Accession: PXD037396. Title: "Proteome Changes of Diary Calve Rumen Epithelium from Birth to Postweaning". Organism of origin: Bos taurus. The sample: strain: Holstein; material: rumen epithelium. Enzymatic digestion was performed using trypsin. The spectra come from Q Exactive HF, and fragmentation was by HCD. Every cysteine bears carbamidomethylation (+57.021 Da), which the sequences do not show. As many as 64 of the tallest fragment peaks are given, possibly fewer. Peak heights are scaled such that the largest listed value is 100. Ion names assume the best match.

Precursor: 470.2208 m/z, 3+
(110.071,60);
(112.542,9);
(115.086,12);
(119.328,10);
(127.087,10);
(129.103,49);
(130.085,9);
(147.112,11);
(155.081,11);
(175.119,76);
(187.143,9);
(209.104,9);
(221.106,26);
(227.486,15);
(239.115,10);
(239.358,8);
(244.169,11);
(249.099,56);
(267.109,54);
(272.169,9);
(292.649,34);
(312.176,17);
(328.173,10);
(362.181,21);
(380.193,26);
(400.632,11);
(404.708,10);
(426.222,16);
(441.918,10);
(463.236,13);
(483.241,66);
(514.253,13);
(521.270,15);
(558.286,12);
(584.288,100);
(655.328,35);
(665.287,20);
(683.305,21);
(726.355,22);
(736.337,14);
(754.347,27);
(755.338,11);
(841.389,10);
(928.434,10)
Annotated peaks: y1+ = 175.119; y2+ = 312.176; y3+ = 426.222; y4+ = 483.241; y5+ = 584.288; y5++ = 292.649; y6+ = 655.328; y6++ = 328.173; y7+ = 726.355; y8+ = 841.389; y9+ = 928.434; b2+ = 267.109; b3+ = 380.193; b6+ = 683.305; b7+ = 754.347; b2-H2O+ = 249.099; b3-H2O+ = 362.181; b4-H2O+ = 463.236; b6-H2O+ = 665.287; b7-H2O+ = 736.337; a2+ = 239.115; imm(H) = 110.071
Plausible peptides:
1) EHLTSDAATGNHR - 99%
Mods: none | Chemical formula: C56H89N21O22 | Monoisotopic mass: 1407.6491 Da | Matched intensity: 71% | Bonds covered: 11 of 12 | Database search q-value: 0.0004 | Protein's organism: Bos taurus | Measured neutral mass: 1407.641 Da